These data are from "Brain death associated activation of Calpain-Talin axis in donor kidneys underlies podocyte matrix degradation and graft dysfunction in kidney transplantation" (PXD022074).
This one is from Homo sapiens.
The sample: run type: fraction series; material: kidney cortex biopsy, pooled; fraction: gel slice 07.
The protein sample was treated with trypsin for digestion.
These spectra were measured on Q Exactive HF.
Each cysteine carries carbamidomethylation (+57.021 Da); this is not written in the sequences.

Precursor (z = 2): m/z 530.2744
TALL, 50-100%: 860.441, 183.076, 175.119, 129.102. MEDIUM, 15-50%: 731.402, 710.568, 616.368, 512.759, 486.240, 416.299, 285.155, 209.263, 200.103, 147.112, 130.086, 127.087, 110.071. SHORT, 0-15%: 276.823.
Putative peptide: AQEDAEKLR, probability 99%
Calculated mass: 1058.5356 Da | Precursor error: -1.3 ppm | Share of listed intensity explained: 56% | Bond coverage: 5 of 8 | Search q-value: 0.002 | From protein: Rab GTPase-binding effector protein 1 (RABEP1, Q15276) | Residues: 177-185 | Organism: Homo sapiens | Measured neutral mass: 1058.534 Da | Residues the ladder does not order: A1-Q2, A5-E6, K7-L8
Ions assigned:
175.119	y1
416.299	y3
616.368	y5
731.402	y6
860.441	y7
200.103	b2
486.240	y8-NH3 2+
183.076	b2-NH3